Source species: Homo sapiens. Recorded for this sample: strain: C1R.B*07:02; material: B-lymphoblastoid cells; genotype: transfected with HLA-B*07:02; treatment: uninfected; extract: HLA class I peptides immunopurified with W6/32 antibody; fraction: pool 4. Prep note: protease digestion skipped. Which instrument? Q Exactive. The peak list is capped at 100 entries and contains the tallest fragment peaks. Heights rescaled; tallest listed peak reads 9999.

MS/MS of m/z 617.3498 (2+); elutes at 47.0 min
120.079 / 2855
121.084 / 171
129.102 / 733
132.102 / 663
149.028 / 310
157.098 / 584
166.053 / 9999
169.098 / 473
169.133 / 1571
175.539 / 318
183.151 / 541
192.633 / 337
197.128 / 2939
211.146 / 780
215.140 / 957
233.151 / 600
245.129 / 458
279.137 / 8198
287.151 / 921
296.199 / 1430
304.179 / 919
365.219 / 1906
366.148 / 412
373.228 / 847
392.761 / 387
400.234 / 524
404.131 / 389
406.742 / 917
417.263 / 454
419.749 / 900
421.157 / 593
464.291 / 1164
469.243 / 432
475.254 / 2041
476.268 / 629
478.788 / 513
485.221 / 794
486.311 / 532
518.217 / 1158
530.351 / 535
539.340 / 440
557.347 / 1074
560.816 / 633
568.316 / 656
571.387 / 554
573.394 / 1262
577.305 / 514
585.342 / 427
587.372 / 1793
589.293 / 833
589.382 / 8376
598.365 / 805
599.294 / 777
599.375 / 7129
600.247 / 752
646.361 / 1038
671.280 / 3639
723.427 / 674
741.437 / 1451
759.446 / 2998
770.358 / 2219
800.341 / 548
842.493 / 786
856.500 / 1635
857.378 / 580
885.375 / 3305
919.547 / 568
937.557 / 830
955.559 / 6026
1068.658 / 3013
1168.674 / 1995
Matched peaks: 120.079 immonium F, 121.084 immonium F iso1, 166.053 y1, 169.133 internal PV-CO, 183.151 a2, 197.128 internal PV, 211.146 b2, 215.140 y2-CH4SO, 245.129 internal PF, 279.137 y2, 373.228 internal PFK, 419.749 b8-H2O++, 475.254 y4, 486.311 b4, 539.340 b5-H2O, 557.347 b5, 560.816 y10++, 646.361 internal PFKATT, 741.437 b7-H2O, 759.446 b7, 856.500 b8, 937.557 b9-H2O, 955.559 b9, 1068.658 b10
Possible sequences:
#1 LPFKATTPVIM[+15.9949], almost certain, 99%
Calculated monoisotopic mass: 1232.6839 Da
Error: +0.9 ppm
Intensity explained: 48%
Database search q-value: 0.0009
Protein's organism: Homo sapiens